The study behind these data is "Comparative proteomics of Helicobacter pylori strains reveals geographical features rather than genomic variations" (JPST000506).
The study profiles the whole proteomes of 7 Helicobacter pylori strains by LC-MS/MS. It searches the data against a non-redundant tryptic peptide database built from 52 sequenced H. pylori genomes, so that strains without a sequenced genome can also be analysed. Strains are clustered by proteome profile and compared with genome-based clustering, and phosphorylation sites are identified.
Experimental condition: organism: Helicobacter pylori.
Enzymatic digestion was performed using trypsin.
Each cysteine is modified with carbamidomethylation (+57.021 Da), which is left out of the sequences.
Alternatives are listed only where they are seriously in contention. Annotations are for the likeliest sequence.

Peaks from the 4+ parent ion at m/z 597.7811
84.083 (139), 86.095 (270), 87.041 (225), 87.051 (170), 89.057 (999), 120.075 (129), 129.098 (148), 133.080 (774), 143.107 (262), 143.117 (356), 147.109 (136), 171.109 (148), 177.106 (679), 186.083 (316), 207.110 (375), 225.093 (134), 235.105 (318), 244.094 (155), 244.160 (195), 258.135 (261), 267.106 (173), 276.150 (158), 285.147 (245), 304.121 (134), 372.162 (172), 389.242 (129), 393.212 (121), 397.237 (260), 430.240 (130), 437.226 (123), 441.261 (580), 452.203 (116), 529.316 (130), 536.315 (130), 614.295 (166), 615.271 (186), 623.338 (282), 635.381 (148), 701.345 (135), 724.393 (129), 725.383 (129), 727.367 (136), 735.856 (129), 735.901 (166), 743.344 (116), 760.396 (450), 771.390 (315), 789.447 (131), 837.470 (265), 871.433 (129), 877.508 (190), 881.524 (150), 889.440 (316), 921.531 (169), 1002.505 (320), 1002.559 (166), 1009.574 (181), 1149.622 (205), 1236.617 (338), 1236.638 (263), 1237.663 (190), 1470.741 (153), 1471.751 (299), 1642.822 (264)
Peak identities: 86.095 [imm. L/I], 143.117 [a2], 276.150 [y2], 389.242 [y3], 536.315 [y4], 615.271 [b7], 623.338 [y5], 727.367 [y12-NH3++], 735.856 [y12++], 760.396 [y6], 771.390 [y13++], 871.433 [y7-H2O], 889.440 [y7], 1236.617 [y10], 1470.741 [y12], 1642.822 [y14]
ID: AVNASDGMTASFSFLEHSFLEK
Est. probability: 99%
Other contenders: n/a
Mods: none; Chemical formula: C106H158N26O35S; Theoretical neutral mass: 2387.1104 Da; Matched intensity: 25%; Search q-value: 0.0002; Precursor neutral mass: 2387.095 Da